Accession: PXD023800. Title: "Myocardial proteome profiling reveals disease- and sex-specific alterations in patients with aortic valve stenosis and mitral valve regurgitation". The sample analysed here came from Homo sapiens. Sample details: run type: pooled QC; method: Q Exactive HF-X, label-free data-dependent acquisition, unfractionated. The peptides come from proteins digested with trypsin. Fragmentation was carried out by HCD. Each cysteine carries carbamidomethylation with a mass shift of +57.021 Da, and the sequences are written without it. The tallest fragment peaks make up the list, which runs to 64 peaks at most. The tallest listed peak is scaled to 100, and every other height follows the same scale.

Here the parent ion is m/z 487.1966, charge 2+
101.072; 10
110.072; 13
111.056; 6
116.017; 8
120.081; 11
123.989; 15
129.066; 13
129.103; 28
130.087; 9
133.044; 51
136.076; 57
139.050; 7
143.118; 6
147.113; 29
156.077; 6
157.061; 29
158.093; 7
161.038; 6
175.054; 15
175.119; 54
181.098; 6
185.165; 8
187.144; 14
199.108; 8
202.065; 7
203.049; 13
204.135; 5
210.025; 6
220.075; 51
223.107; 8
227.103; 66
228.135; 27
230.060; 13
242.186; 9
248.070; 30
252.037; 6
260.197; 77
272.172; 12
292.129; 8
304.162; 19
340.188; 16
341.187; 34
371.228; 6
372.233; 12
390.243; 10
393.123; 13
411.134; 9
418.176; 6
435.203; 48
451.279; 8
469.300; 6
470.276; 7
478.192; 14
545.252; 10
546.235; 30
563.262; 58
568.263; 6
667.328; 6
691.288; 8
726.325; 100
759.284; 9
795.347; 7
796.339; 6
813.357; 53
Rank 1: CSYQMER
ID confidence: 0.99
PTMs: only the fixed ones; Monoisotopic mass: 972.3793 Da; Mass error: -0.7 ppm; Share of listed intensity explained: 52%; Bond coverage: 6 of 6; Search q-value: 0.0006; From protein: Carnitine O-palmitoyltransferase 1, muscle isoform (CPT1B, Q92523); Protein's organism: Homo sapiens; Precursor neutral mass: 972.379 Da; Order taken from the database: none
Labelled peaks:
101.072	Imm-Q
133.044	a1
136.076	Imm-Y
158.093	y1-NH3
175.119	y1
220.075	a2
230.060	b2-H2O
248.070	b2
292.129	int(YQ)
304.162	y2
393.123	b3-H2O
411.134	b3
418.176	y3-NH3
435.203	y3
478.192	precursor-H2O 2+
545.252	y4-H2O
546.235	y4-NH3
563.262	y4
726.325	y5
795.347	y6-H2O
813.357	y6